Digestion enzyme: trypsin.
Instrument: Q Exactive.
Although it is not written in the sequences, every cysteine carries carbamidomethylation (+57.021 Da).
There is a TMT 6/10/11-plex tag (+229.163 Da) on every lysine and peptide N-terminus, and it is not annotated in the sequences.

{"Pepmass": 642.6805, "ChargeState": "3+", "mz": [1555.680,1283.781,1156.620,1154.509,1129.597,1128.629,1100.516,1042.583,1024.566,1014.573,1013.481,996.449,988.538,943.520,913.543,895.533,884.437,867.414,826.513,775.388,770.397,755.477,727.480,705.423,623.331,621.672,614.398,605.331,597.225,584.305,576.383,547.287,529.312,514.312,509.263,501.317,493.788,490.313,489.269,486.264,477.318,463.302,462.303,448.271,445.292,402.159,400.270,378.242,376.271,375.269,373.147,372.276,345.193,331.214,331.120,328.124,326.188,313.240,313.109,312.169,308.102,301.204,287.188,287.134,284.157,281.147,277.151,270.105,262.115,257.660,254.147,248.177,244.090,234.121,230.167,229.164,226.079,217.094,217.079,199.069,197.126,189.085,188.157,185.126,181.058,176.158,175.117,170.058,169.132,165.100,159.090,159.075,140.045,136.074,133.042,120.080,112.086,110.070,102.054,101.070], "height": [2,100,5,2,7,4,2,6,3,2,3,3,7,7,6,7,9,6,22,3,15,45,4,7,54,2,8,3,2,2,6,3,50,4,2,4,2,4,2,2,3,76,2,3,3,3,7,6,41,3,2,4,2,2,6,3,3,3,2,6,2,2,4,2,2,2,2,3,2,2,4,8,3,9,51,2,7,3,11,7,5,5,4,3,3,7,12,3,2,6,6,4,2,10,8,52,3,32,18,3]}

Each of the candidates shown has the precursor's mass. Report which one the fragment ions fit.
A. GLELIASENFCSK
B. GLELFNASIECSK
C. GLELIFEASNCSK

GLELIASENFCSK, choice A. Matched b and y ion counts: 16 for A, 7 for B and 8 for C.

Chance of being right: 0.99
Annotated peaks:
376.271,y1 +K
463.302,y2 +S
623.331,y3 +C
312.169,y3(2+)
770.397,y4 +F
884.437,y5 +N
1013.481,y6 +E
1100.516,y7 +S
547.287,y12(3+)
287.188,b1 +G
400.270,b2 +L
529.312,b3 +E
755.477,b5 +LI
826.513,b6 +A
913.543,b7 +S
1042.583,b8 +E
1156.620,b9 +N
445.292,y2-H2O
867.414,y5-NH3
996.449,y6-NH3
895.533,b7-H2O
1024.566,b8-H2O
372.276,a2
501.317,a3
727.480,a5
1128.629,a9
159.075,AS internal
185.126,IA internal
189.085,SE-CO internal
199.069,SE-H2O internal
217.079,SE internal
226.079,EN-H2O internal
234.121,NF-CO internal
244.090,EN internal
262.115,NF internal
308.102,FC internal
313.109,SEN-H2O internal
331.120,SEN internal
402.159,ASEN internal
102.054,E immonium
120.080,F immonium
133.042,C(cam) immonium
230.167,tag ion